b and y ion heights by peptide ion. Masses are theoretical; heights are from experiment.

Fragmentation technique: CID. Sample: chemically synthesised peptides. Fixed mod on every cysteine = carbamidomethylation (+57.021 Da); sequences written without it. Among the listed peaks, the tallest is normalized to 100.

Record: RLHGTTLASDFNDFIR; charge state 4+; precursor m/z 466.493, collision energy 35
BEGIN PEAKS
- 136.422, 1 b3+++
- 155.429, 1 b4+++
- 175.119, 6 y1
- 189.112, 1 b5+++
- 204.129, 1 b3++
- 218.139, 1 y3++
- 222.794, 1 b6+++
- 260.489, 1 b7+++
- 270.192, 1 b2
- 275.653, 2 y4++
- 283.164, 1 b5++
- 284.168, 4 b8+++
- 288.203, 14 y2
- 313.179, 1 b9+++
- 332.674, 14 y5++
- 333.688, 2 b6++
- 351.521, 2 b10+++
- 390.230, 8 b7++
- 400.544, 21 b11+++
- 406.208, 7 y6++
- 407.251, 5 b3
- 425.748, 18 b8++
- 435.271, 18 y3
- 438.558, 17 b12+++
- 464.273, 1 b4
- 469.264, 1 b9++
- 476.900, 14 b13+++
- 507.238, 1 y8++
- 525.923, 4 b14+++
- 526.778, 100 b10++
- 531.927, 1 y14+++
- 542.757, 1 y9++
- 550.298, 26 y4
- 563.618, 7 b15+++
- 565.320, 1 b5
- 569.621, 1 y15+++
- 599.299, 2 y10++
- 600.312, 15 b11++
- 649.822, 2 y11++
- 657.333, 7 b12++
- 664.341, 19 y5
- 666.368, 1 b6
- 700.346, 1 y12++
- 714.847, 10 b13++
- 728.857, 1 y13++
- 797.386, 1 y14++
- 811.410, 1 y6
- 844.923, 1 b15++
- 850.489, 1 b8
- 926.437, 1 y7
- 937.521, 1 b9
- 1052.548, 1 b10
- 1199.617, 1 b11
END PEAKS

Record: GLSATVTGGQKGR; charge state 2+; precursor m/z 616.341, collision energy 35
BEGIN PEAKS
- 175.119, 1 y1
- 232.140, 5 y2
- 258.145, 3 b3
- 301.672, 1 y6++
- 329.182, 2 b4
- 352.196, 4 y7++
- 360.235, 5 y3
- 401.730, 6 y8++
- 430.230, 4 b5
- 452.254, 15 y9++
- 487.773, 19 y10++
- 488.294, 19 y4
- 500.775, 1 b11++
- 529.285, 3 b12++
- 529.298, 3 b6
- 531.289, 51 y11++
- 545.315, 12 y5
- 587.831, 4 y12++
- 602.337, 44 y6
- 630.346, 1 b7
- 687.367, 1 b8
- 703.385, 100 y7
- 744.389, 1 b9
- 802.453, 39 y8
- 872.447, 1 b10
- 903.501, 27 y9
- 974.538, 5 y10
- 1000.542, 2 b11
- 1057.564, 2 b12
- 1061.570, 6 y11
- 1174.654, 1 y12
END PEAKS

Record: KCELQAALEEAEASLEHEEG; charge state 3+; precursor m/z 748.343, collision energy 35
BEGIN PEAKS
- 236.095, 1 y4++
- 266.133, 1 b4++
- 289.133, 1 b2
- 330.163, 2 b5++
- 334.124, 2 y3
- 357.159, 1 y6++
- 365.681, 1 b6++
- 401.200, 2 b7++
- 418.175, 1 b3
- 436.193, 1 y8++
- 457.742, 2 b8++
- 471.183, 14 y4
- 500.715, 1 y9++
- 522.263, 6 b9++
- 531.260, 4 b4
- 536.233, 2 y10++
- 586.784, 13 b10++
- 600.226, 21 y5
- 622.303, 15 b11++
- 659.318, 5 b5
- 686.824, 36 b12++
- 713.310, 19 y6
- 722.343, 61 b13++
- 730.355, 22 b6
- 757.336, 7 y14++
- 765.859, 38 b14++
- 792.855, 2 y15++
- 800.342, 19 y7
- 801.392, 10 b7
- 822.401, 36 b15++
- 856.884, 1 y16++
- 871.379, 16 y8
- 886.922, 72 b16++
- 913.426, 2 y17++
- 914.476, 6 b8
- 955.452, 35 b17++
- 977.947, 1 y18++
- 1000.422, 7 y9
- 1019.973, 100 b18++
- 1043.519, 4 b9
- 1057.963, 3 y19++
- 1071.459, 16 y10
- 1084.494, 1 b19++
- 1172.562, 2 b10
- 1200.501, 1 y11
- 1243.599, 1 b11
- 1329.544, 1 y12
- 1372.641, 1 b12
- 1442.628, 1 y13
- 1443.678, 1 b13
- 1513.665, 1 y14
- 1772.837, 1 b16
END PEAKS

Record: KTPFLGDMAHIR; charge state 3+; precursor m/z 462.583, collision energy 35
BEGIN PEAKS
- 144.605, 1 y2++
- 164.105, 1 b3++
- 175.119, 7 y1
- 213.135, 6 y3++
- 230.150, 4 b2
- 248.653, 2 y4++
- 288.203, 7 y2
- 294.181, 1 b5++
- 314.173, 9 y5++
- 371.687, 5 y6++
- 380.205, 2 b7++
- 400.198, 2 y7++
- 425.262, 10 y3
- 456.740, 59 y8++
- 474.271, 2 b4
- 481.244, 2 b9++
- 496.299, 6 y4
- 530.274, 8 y9++
- 549.774, 3 b10++
- 578.800, 100 y10++
- 587.355, 4 b5
- 606.316, 3 b11++
- 627.340, 4 y5
- 629.324, 64 y11++
- 644.377, 1 b6
- 742.366, 3 y6
- 759.404, 4 b7
- 799.388, 4 y7
- 890.444, 1 b8
- 912.472, 2 y8
- 961.481, 1 b9
- 1059.540, 1 y9
- 1098.540, 1 b10
- 1156.593, 1 y10
END PEAKS

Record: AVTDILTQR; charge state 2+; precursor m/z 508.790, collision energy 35
BEGIN PEAKS
- 171.113, 5 b2
- 175.119, 2 y1
- 272.160, 4 b3
- 303.178, 6 y2
- 315.700, 1 y5++
- 387.187, 5 b4
- 404.225, 29 y3
- 423.738, 28 y7++
- 473.272, 2 y8++
- 500.271, 100 b5
- 517.309, 24 y4
- 613.356, 19 b6
- 630.393, 6 y5
- 714.403, 4 b7
- 745.420, 8 y6
- 842.462, 2 b8
- 846.468, 30 y7
END PEAKS

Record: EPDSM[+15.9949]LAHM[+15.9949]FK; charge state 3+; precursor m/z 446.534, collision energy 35
BEGIN PEAKS
- 147.113, 1 y1
- 221.112, 1 y3++
- 227.103, 1 b2
- 289.641, 5 y4++
- 294.181, 1 y2
- 325.160, 14 y5++
- 342.130, 1 b3
- 381.702, 32 y6++
- 429.162, 18 b4
- 441.217, 1 y3
- 449.192, 1 b8++
- 455.220, 17 y7++
- 498.736, 50 y8++
- 522.710, 1 b9++
- 556.249, 100 y9++
- 576.197, 1 b5
- 578.276, 1 y4
- 596.244, 3 b10++
- 649.313, 1 y5
- 689.281, 4 b6
- 760.318, 1 b7
- 762.397, 1 y6
- 897.377, 1 b8
- 909.432, 1 y7
END PEAKS

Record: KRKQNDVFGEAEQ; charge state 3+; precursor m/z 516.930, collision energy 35
BEGIN PEAKS
- 147.076, 1 y1
- 207.153, 1 b3++
- 271.182, 1 b4++
- 276.119, 1 y2
- 285.203, 1 b2
- 328.204, 1 b5++
- 347.156, 1 y3
- 385.717, 1 b6++
- 413.298, 1 b3
- 435.251, 2 b7++
- 476.199, 1 y4
- 508.785, 6 b8++
- 533.220, 1 y5
- 537.296, 1 b9++
- 541.357, 1 b4
- 601.817, 9 b10++
- 637.336, 23 b11++
- 655.400, 1 b5
- 680.289, 1 y6
- 701.857, 100 b12++
- 710.844, 4 y12++
- 770.427, 1 b6
- 779.357, 1 y7
- 869.495, 1 b7
- 894.384, 1 y8
- 1136.485, 1 y10
END PEAKS

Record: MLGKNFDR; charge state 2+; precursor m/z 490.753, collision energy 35
BEGIN PEAKS
- 175.119, 23 y1
- 245.132, 12 b2
- 276.132, 1 y4++
- 290.146, 2 y2
- 302.153, 6 b3
- 368.690, 63 y6++
- 403.697, 13 b7++
- 425.233, 58 y7++
- 430.248, 4 b4
- 437.214, 37 y3
- 544.291, 16 b5
- 551.257, 48 y4
- 679.352, 8 y5
- 691.360, 3 b6
- 736.374, 100 y6
- 806.387, 26 b7
- 849.458, 15 y7
END PEAKS